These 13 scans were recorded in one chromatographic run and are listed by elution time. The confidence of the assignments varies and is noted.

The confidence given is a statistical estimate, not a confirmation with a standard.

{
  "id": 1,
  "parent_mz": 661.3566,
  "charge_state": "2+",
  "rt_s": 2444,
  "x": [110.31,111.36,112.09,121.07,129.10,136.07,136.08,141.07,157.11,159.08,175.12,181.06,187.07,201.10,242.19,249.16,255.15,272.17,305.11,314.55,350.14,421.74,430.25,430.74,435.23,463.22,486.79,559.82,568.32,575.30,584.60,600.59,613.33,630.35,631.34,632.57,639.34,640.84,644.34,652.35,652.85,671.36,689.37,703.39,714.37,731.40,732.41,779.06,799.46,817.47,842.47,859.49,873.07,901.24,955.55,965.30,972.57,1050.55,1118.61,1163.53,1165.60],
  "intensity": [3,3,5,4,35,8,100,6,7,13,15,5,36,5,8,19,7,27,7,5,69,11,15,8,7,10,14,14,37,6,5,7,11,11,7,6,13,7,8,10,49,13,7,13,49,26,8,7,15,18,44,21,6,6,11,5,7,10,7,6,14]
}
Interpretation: GEYIKTW[Oxidation]RPR (0.75)
Measured neutral mass: 1320.699 Da
Fragment matches: 136.08 imm Y, 350.14 b3, 714.37 y5-NH3, 652.85 p-NH3 2+, 842.47 y6-NH3, 568.32 y8 2+, 187.07 b2, 272.17 y2, 731.40 y5, 859.49 y6, 430.25 y6 2+, 175.12 y1, 486.79 y7 2+, 559.82 y8-NH3 2+, 159.08 a2, 630.35 y4, 421.74 y6-NH3 2+, 613.33 y4-NH3, 955.55 y7-NH3, 463.22 b4, 652.35 p-H2O 2+, 1050.55 b8, 242.19 int. IK, 1118.61 y8-NH3, 972.57 y7, 255.15 y2-NH3, 157.11 y1-H2O, 112.09 imm R-NH3

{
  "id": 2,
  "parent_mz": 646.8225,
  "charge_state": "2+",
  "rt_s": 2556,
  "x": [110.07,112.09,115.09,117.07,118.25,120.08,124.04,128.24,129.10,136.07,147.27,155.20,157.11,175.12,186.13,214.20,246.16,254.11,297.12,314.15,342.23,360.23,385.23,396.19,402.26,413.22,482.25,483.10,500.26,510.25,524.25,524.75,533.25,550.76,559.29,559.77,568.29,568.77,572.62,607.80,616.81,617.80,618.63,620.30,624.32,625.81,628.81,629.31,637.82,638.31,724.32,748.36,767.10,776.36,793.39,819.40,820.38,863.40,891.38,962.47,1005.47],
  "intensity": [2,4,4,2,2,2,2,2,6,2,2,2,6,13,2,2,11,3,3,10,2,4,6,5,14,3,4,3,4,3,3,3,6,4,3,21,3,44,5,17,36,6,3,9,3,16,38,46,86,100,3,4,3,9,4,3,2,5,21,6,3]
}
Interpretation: [Formyl]-ERVFSEDRAR (0.70)
Measured neutral mass: 1291.630 Da
Fragment matches: 638.31 p-NH3 2+, 637.82 p-H2O 2+, 629.31 b5-H2O, 891.38 b7, 559.77 b9 2+, 402.26 y3, 175.12 y1, 246.16 y2, 314.15 b2, 776.36 b6, 385.23 y3-NH3, 157.11 y1-H2O, 962.47 y8-NH3, 396.19 b3-NH3, 863.40 y7-NH3, 112.09 imm R-NH3, 500.26 y4-NH3, 550.76 b9-H2O 2+, 748.36 a6, 524.75 b8 2+ isotope, 524.25 b8 2+, 297.12 b2-NH3, 559.29 y9-H2O 2+, 413.22 b3, 120.08 imm F

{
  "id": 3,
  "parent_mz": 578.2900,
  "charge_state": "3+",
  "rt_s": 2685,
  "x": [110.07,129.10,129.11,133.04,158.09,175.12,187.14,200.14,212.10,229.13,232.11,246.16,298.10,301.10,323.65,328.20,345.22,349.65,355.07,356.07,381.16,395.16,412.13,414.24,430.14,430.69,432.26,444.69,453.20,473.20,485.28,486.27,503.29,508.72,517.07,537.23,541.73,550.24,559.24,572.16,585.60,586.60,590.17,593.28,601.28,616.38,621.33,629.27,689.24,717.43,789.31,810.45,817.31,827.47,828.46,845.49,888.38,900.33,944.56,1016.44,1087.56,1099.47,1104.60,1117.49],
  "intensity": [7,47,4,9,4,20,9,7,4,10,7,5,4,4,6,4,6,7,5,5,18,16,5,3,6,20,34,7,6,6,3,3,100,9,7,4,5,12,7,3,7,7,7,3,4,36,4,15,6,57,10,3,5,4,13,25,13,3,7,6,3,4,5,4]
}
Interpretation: AKEM[Dioxidation]HC[Carbamidomethyl]VQTIASVAR (0.85)
Precursor mass error: +4.9 ppm
Explained intensity: 72%
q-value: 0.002
Measured neutral mass: 1731.848 Da
Fragment matches: 503.29 y5, 717.43 y7, 616.38 y6, 432.26 y4, 845.49 y8, 175.12 y1, 395.16 b6 2+, 629.27 b5, 828.46 y8-NH3, 888.38 b7, 550.24 b9-H2O 2+, 789.31 b6, 229.13 y2-NH3, 133.04 imm C(cam), 508.72 b8 2+, 200.14 b2, 444.69 b7 2+, 559.24 b9 2+, 110.07 imm H, 590.17 int. EM[Dioxidation]HC[Carbamidomethyl], 944.56 y9, 1016.44 b8, 430.14 int. EM[Dioxidation]H, 345.22 y3, 246.16 y2, 412.13 int. EM[Dioxidation]H-H2O, 1104.60 y10, 1117.49 b9, 298.10 int. HC[Carbamidomethyl], 1099.47 b9-H2O, 827.47 y8-H2O, 601.28 a5, 328.20 y3-NH3, 129.11 imm R, 158.09 y1-NH3, 301.10 int. M[Dioxidation]H, 621.33 y11 2+, 414.24 y4-H2O, 1087.56 y10-NH3, 485.28 y5-H2O, 486.27 y5-NH3

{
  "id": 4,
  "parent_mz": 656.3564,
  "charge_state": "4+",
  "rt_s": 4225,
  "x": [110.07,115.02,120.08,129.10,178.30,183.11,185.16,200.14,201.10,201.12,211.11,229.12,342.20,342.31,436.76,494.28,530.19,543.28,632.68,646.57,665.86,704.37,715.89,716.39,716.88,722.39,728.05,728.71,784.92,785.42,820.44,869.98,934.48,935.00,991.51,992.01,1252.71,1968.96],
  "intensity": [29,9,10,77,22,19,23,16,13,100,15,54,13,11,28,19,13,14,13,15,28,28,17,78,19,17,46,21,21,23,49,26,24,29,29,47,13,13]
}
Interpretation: EVIVAKDEVAHTLTEN[Deamidated]RVLQNSR (0.90)
Precursor mass error: +7.3 ppm
Explained intensity: 62%
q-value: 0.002
Measured neutral mass: 2621.396 Da
Fragment matches: 201.12 a2, 716.39 y6, 229.12 b2, 820.44 y14 2+, 992.01 y17 2+, 728.05 y19 3+, 110.07 imm H, 665.86 y11 2+, 436.76 y7 2+, 704.37 y18 3+, 869.98 y15 2+, 934.48 y16 2+, 785.42 y13 2+ isotope, 784.92 y13 2+, 494.28 y8 2+, 200.14 int. AK, 211.11 b2-H2O, 342.20 b3

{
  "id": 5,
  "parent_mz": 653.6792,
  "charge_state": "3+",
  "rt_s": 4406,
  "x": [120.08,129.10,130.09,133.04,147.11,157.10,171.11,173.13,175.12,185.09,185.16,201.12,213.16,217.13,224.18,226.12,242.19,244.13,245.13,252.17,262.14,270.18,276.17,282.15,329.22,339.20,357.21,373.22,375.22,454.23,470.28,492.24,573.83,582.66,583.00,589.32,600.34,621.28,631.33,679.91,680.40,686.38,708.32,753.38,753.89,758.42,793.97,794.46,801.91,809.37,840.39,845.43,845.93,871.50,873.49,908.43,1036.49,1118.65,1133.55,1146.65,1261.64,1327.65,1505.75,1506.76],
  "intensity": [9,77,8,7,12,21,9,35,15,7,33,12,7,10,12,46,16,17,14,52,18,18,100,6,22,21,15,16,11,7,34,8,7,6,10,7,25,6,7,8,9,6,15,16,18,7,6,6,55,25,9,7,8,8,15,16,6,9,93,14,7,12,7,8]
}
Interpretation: [Formyl]-KLSPPFKPQVTSETDTR (0.65); or K[Formyl]LSPPFKPQVTSETDTR (0.10); or KLS[Formyl]PPFKPQVTSETDTR (0.10)
The doubt is over which residue is modified.
Measured neutral mass: 1958.016 Da
Fragment matches for the first candidate: 276.17 y2, 1133.55 y10, 129.10 a1, 801.91 y14 2+, 252.17 b2-H2O, 226.12 int. PQ, 173.13 int. LS-CO, 470.28 int. PPFK, 809.37 y7, 329.22 a3, 157.10 b1, 339.20 b3-H2O, 270.18 b2, 753.89 y13 2+ isotope, 753.38 y13 2+, 242.19 a2, 373.22 int. PFK, 908.43 y8, 357.21 b3, 708.32 y6, 175.12 y1, 245.13 int. PF, 201.12 int. LS, 217.13 int. PF-CO, 120.08 imm F, 845.93 y15 2+ isotope, 492.24 y4, 631.33 y11 2+, 845.43 y15 2+, 1261.64 y11, 185.09 int. SP, 1036.49 y9, 621.28 y5, 282.15 int. SPP

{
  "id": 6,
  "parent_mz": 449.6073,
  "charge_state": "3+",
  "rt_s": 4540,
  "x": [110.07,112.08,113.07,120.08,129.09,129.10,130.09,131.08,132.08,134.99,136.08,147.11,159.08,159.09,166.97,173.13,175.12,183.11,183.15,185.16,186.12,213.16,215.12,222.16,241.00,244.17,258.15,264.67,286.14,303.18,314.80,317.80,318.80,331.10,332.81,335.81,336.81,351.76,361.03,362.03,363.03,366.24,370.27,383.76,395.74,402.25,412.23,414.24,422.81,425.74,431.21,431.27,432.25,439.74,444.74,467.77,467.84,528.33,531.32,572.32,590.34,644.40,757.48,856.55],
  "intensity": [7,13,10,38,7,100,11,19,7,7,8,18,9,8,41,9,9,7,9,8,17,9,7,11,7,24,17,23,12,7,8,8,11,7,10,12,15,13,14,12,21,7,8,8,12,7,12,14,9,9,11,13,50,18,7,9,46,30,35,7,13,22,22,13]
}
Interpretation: GTFGKVILVK[Formyl]EK (0.90)
Precursor mass error: +2.3 ppm
Explained intensity: 39%
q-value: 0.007
Measured neutral mass: 1345.800 Da
Fragment matches: 129.10 y1-H2O, 432.25 y3, 120.08 imm F, 531.32 y4, 757.48 y6, 644.40 y5, 131.08 a2, 147.11 y1, 258.15 y2-H2O, 414.24 y3-H2O, 856.55 y7, 590.34 b6, 130.09 y1-NH3, 159.08 b2, 572.32 b6-H2O

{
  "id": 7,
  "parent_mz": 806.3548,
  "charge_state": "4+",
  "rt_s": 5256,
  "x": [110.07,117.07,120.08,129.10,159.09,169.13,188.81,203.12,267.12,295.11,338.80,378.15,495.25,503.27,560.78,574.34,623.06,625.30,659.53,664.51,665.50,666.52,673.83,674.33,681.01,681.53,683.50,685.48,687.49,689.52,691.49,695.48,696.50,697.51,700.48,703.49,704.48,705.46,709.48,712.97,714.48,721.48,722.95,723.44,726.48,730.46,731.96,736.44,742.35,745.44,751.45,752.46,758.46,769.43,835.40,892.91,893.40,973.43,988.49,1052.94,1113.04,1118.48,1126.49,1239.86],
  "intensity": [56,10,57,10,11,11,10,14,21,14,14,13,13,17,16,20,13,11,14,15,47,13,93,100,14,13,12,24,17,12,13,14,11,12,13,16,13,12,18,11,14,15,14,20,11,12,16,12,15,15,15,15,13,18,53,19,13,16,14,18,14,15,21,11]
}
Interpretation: M[Oxidation]FTAHNGPVFC[Carbamidomethyl]C[Carbamidomethyl]DWHPEDRGW[Dioxidation]LATGGR (0.35)
Measured neutral mass: 3221.390 Da
Fragment matches: 674.33 y12 2+ isotope, 673.83 y12 2+, 120.08 imm F, 110.07 imm H, 835.40 y14 2+, 1126.49 y18 2+, 267.12 a2, 574.34 y6, 892.91 y15 2+, 1052.94 y17 2+, 503.27 y9 2+, 560.78 y10 2+, 742.35 y13 2+, 295.11 b2, 988.49 y9-NH3, 378.15 b3-H2O, 495.25 y13 3+, 159.09 imm W, 625.30 y11 2+

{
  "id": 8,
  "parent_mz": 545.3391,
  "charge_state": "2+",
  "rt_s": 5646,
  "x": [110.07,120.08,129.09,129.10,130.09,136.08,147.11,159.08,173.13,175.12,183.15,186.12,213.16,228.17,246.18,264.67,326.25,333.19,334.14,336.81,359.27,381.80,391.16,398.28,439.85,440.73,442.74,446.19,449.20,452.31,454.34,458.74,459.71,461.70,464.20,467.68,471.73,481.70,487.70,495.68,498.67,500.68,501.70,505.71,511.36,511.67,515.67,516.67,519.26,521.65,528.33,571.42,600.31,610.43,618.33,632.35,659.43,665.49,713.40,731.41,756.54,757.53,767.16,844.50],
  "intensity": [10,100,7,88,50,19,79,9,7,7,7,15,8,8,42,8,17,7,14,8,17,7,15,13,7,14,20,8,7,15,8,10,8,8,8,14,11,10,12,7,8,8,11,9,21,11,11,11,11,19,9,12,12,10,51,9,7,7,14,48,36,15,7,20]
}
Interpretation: [Formyl]-GTFGKVILVK (0.90)
Precursor mass error: +3.9 ppm
Explained intensity: 64%
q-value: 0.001
Measured neutral mass: 1088.664 Da
Fragment matches: 120.08 imm F, 129.10 y1-H2O, 147.11 y1, 618.33 b6, 130.09 y1-NH3, 731.41 b7, 246.18 y2, 756.54 y7, 844.50 b8, 359.27 y3, 326.25 int. VIL, 186.12 int. GK, 452.31 y8 2+, 391.16 b4, 713.40 b7-H2O, 334.14 b3, 398.28 int. GKVI, 571.42 y5, 600.31 b6-H2O, 519.26 b5, 159.08 a2, 228.17 y2-H2O, 213.16 int. VI, 454.34 y4-H2O, 333.19 int. FGK

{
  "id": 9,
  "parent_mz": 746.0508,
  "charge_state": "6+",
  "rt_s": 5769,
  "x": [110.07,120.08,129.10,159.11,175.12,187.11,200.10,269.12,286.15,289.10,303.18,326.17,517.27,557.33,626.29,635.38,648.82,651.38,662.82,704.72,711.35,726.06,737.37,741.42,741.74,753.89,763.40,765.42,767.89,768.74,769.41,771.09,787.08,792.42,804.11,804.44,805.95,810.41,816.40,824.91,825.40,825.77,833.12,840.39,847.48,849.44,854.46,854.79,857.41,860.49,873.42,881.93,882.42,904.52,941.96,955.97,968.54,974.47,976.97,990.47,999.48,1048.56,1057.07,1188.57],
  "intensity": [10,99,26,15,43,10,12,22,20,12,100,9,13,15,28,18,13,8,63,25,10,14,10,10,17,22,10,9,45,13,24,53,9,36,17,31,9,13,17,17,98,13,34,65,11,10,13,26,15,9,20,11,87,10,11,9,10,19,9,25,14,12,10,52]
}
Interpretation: ERPQDVDQREAPLNNFSVAQC[Carbamidomethyl]QLM[Oxidation]KTERPRPNTFIIR picked at isotope +1 (0.35); or ERPQDVDQREAPLNN[Deamidated]FSVAQC[Carbamidomethyl]QLM[Oxidation]KTERPRPNTFIIR (0.30); or ERPQDVDQREAPLN[Deamidated]NFSVAQC[Carbamidomethyl]QLM[Oxidation]KTERPRPNTFIIR (0.20)
Measured neutral mass: 4470.261 Da (M+1 peak)
Fragment matches for the first candidate: 120.08 imm F, 840.39 b7, 662.82 b11 2+, 767.89 b13 2+, 175.12 y1, 792.42 y19 3+, 626.29 b5, 854.79 y21 3+ isotope, 990.47 b17-NH3 2+, 269.12 b2-NH3, 873.42 b15-NH3 2+, 286.15 b2, 635.38 y10 2+, 824.91 b14 2+, 816.40 b14-NH3 2+, 557.33 y9 2+, 159.11 int. SV-CO, 726.06 y17 3+, 854.46 y21 3+, 768.74 y18 3+, 289.10 int. QC[Carbamidomethyl], 200.10 int. AQ, 881.93 b15 2+, 711.35 b12 2+, 187.11 int. SV, 741.42 y12-H2O 2+, 805.95 y13-NH3 2+, 860.49 y7

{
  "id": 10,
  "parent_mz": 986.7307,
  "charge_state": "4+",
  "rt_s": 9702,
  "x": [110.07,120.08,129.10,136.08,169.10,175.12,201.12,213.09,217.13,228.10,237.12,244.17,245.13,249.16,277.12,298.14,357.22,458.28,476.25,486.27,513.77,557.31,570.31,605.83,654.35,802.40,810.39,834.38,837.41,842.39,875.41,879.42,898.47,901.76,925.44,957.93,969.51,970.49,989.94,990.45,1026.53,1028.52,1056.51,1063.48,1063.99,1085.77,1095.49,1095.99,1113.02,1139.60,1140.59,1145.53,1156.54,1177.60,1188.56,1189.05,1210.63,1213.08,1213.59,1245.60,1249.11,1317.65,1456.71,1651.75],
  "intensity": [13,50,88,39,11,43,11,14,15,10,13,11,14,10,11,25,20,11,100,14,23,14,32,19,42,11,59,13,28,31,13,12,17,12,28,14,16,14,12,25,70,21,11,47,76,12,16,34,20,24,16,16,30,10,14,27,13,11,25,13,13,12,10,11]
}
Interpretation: KLDPAEPFAGLASSALSVFETEPGGGGM[Oxidation]RW[Dioxidation]FVDTAER (0.25); or KLDPAEPFAGLASSALSVFETEP[Oxidation]GGGGMRW[Dioxidation]FVDTAER (0.10)
The doubt is over which residue is modified.
Measured neutral mass: 3942.894 Da
Fragment matches for the first candidate: 476.25 y4, 1063.99 y19-CH4SO 2+ isotope, 1026.53 b10, 810.39 y15-CH4SO 2+, 120.08 imm F, 1063.48 y19-CH4SO 2+, 175.12 y1, 654.35 b6, 1095.99 y19 2+ isotope, 570.31 b11 2+, 842.39 y15 2+, 837.41 y7, 298.14 int. PAE, 513.77 b10 2+, 357.22 b3, 605.83 b12 2+, 898.47 b8, 969.51 b9, 1095.49 y19 2+, 557.31 int. PFAGLA

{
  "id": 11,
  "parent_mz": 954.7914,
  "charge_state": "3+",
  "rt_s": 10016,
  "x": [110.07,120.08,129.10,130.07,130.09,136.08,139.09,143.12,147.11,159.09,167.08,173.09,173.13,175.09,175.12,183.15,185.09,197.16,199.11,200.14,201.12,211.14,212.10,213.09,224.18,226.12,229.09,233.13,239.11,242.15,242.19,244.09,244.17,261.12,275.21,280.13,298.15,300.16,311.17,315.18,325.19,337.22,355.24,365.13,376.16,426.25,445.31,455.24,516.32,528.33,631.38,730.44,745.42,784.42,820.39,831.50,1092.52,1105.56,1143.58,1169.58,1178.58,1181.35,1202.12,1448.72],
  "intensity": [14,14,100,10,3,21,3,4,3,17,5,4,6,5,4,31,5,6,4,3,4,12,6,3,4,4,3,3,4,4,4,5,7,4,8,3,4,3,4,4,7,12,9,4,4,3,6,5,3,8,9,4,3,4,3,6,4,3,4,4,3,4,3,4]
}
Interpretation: KKASNGNARPETVTNDDEEALDEETK picked at isotope +1 (0.30); or THTGEKPFEC[Carbamidomethyl]GEC[Carbamidomethyl]GKAFSQSAHLRK (0.10)
More than one peptide fits the precursor and some of the fragments.
Measured neutral mass: 2861.352 Da (M+1 peak)
Fragment matches for the first candidate: 129.10 b2 2+, 1178.58 b22 2+, 147.11 y1, 130.09 y1-NH3, 300.16 int. ALD

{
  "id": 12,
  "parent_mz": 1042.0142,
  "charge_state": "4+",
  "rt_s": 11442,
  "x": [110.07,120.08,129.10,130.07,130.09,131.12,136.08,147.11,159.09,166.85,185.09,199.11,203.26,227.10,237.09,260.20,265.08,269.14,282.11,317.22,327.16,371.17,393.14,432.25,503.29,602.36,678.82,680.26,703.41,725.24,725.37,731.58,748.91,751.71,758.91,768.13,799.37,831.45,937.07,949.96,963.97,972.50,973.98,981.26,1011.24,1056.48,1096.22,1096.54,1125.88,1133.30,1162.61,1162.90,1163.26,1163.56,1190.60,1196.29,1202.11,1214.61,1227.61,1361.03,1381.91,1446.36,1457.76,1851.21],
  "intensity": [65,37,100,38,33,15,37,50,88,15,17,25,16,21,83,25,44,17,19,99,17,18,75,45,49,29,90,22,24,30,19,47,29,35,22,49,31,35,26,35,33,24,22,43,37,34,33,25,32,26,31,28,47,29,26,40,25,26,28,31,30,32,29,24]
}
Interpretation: C[Trioxidation]LQWTTVIERTFHVETPEEREEWTTAIQTVADGLK (0.40)
Measured neutral mass: 4164.028 Da
Fragment matches: 129.10 y1-H2O, 317.22 y3, 159.09 imm W, 237.09 a2, 393.14 b3, 110.07 imm H, 147.11 y1, 503.29 y5, 432.25 y4, 265.08 b2, 1196.29 y31 3+, 120.08 imm F, 831.45 y8, 130.09 y1-NH3, 602.36 y6, 1202.11 y21 2+, 260.20 y2, 703.41 y7, 973.98 y17 2+, 680.26 b5

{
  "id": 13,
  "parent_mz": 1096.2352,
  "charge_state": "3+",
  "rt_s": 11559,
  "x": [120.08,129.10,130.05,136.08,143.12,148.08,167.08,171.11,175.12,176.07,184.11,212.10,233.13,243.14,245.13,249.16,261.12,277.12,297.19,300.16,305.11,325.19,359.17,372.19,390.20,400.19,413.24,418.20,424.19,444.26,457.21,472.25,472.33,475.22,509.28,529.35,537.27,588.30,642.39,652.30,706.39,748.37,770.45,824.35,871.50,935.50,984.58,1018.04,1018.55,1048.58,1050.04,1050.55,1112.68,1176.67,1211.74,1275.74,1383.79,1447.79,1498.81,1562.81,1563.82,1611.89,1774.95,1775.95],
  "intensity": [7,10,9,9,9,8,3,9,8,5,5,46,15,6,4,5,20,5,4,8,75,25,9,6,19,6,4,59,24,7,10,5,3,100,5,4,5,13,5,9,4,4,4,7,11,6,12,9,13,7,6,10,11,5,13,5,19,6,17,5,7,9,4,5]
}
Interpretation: [Formyl]-FELGLEFPNLPYYIDGDVKLTQSM[Oxidation]AIIR (0.90)
Precursor mass error: +6.3 ppm
Explained intensity: 90%
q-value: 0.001
Measured neutral mass: 3285.684 Da
Fragment matches: 475.22 b4, 305.11 b2, 418.20 b3, 212.10 int. PN, 325.19 int. PNL, 424.19 int. PYY, 261.12 int. PY, 1383.79 y13-CH4SO, 390.20 a3, 1498.81 y14-CH4SO, 233.13 int. PY-CO, 1211.74 y11-CH4SO, 588.30 b5, 1018.55 y18-CH4SO 2+ isotope, 984.58 y9-CH4SO, 871.50 y8-CH4SO, 1112.68 y10-CH4SO, 1050.55 y18 2+ isotope, 457.21 b4-H2O, 359.17 int. FPN, 143.12 int. LG-CO, 171.11 int. LG, 1018.04 y18-CH4SO 2+, 136.08 imm Y, 652.30 int. PYYID, 148.08 a1, 175.12 y1, 300.16 int. ELG, 120.08 imm F, 1048.58 y9, 1563.82 y14 isotope, 400.19 b3-H2O, 1447.79 y13, 935.50 y8, 1050.04 y18 2+, 243.14 int. EL, 537.27 int. LPYY, 1562.81 y14, 176.07 b1, 184.11 int. PN-CO, 1275.74 y11, 642.39 y6-CH4SO, 277.12 a2, 1176.67 y10, 472.25 int. FPNL, 748.37 int. PNLPYY, 770.45 y7-CH4SO, 245.13 int. FP, 706.39 y6, 413.24 int. ELGL, 472.33 y4

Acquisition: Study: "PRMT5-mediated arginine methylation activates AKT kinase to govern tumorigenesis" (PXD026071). Species of origin: Homo sapiens. The study asks whether arginine methylation directly regulates AKT kinase activity and identifies PRMT5-mediated symmetric dimethylation of AKT1 at R391. For mass spectrometry, HA-AKT1 was expressed in HEK293T cells, immunoprecipitated, gel-purified and digested to map the methylation site. Protein cleavage by trypsin. Fragmentation: HCD; instrument: Orbitrap Fusion Lumos.